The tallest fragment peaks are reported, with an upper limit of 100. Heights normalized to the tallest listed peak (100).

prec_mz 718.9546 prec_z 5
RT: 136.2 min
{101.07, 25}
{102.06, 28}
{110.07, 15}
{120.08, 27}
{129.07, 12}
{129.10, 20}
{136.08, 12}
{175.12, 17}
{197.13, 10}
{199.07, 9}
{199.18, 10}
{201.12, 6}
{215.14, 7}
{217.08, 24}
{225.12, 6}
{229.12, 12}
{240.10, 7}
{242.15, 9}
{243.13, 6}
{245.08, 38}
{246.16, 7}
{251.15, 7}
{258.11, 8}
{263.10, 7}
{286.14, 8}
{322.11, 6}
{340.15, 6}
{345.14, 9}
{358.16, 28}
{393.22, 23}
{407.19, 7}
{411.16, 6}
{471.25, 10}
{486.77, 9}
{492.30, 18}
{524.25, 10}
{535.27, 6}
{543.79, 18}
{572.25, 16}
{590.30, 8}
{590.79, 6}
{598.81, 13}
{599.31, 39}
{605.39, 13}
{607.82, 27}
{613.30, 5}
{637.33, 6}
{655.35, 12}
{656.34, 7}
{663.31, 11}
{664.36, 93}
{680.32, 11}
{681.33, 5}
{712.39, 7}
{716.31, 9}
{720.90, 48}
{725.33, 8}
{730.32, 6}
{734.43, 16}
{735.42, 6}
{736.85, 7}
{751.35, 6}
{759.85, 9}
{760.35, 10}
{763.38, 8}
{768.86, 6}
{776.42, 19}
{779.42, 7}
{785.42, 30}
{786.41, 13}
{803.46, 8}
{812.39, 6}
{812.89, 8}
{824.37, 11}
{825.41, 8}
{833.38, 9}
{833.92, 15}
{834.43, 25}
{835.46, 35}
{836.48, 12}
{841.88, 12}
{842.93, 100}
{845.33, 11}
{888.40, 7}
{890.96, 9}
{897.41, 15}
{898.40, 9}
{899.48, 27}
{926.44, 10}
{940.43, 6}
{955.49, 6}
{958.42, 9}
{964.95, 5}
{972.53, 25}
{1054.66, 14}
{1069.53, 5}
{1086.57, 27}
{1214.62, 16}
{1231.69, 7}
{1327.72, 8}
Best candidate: AC[+47.9847]VIHGTDLKDFTSEQIDEILQNHTEIVFAR
ID confidence: fairly high, 85%
Runners-up: nothing close
Error: +0.2 ppm | Source protein: Sodium/potassium-transporting ATPase subunit alpha-3 (Atp1a3, Q6PIC6) | Organism: Mus musculus | Residues the ladder does not order: A1-V3, I4-H5, G6-T7, D8-L9, K10-T13
Peaks accounted for:
842.93 → y14++
664.36 → y11++
720.90 → y12++
599.31 → y10-NH3++
245.08 → int. DE
835.46 → y7+
785.42 → y13++
358.16 → int. IDE
102.06 → immonium E
899.48 → y15++
1086.57 → y9+
120.08 → immonium F
607.82 → y10++
834.43 → y14-NH3++
101.07 → immonium Q
972.53 → y8+
217.08 → int. TD
393.22 → y3+
776.42 → y13-H2O++
492.30 → y4+
543.79 → y9++
175.12 → y1+
1214.62 → y10+
734.43 → y6+
572.25 → b5+
833.92 → y14-H2O++
110.07 → immonium H
897.41 → b16++
598.81 → y10-H2O++
605.39 → y5+
655.35 → y11-H2O++
229.12 → int. DL
824.37 → b15-H2O++
760.35 → b14-NH3++
471.25 → int. IDEI
486.77 → y8++
242.15 → int. QI
199.07 → int. TD-H2O
890.96 → y15-NH3++
759.85 → b14-H2O++
958.42 → b9+
345.14 → int. SEQ
833.38 → b15++
725.33 → b13++
258.11 → int. EQ
1327.72 → y11+
240.10 → int. EQ-H2O
215.14 → int. EI-CO
251.15 → int. IH
263.10 → int. DF
712.39 → y12-NH3++
888.40 → b16-H2O++
246.16 → y2+
955.49 → y8-NH3+
201.12 → int. DL-CO
730.32 → b7+
340.15 → int. IDE-H2O
535.27 → y9-NH3++
322.11 → b3+
768.86 → b14++
411.16 → int. HGTD
225.12 → int. EI-H2O
940.43 → b9-H2O+
243.13 → int. EI
1069.53 → y9-NH3+

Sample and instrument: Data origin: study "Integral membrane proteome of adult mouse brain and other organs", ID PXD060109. Source organism: Mus musculus. Sample details: genotype: wild type; material: forebrain; extract: integral membrane fraction (carbonate-extracted); time: adult. Digestion enzyme: trypsin.